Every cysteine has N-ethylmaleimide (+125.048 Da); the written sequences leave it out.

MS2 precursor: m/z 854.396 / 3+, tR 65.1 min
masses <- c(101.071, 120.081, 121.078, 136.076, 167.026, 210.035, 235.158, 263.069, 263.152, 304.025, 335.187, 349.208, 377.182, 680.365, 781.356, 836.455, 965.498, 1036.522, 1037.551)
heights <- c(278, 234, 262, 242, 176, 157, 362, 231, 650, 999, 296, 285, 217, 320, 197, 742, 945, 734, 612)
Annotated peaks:
349.21 y3 +TTK
680.37 y6 +SMI
836.46 y8 +GV
965.50 y9 +E
263.07 int DM(ox)
101.07 Q immonium
136.08 Y immonium
Sequence: NSQTGNWQAYDM(ox)IAEGVSMITTK
Estimated confidence: 60%
Other contenders: -

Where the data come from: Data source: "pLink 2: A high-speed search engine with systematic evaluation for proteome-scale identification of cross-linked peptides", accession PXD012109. The specimen is from Escherichia coli. Experimental condition: material: periplasmic proteins; medium: M9 medium; mixed: unlabeled and 15N-labeled cells; fraction: 7. Cleavage enzyme: trypsin. MS2 spectra: HCD, acquired on Q Exactive.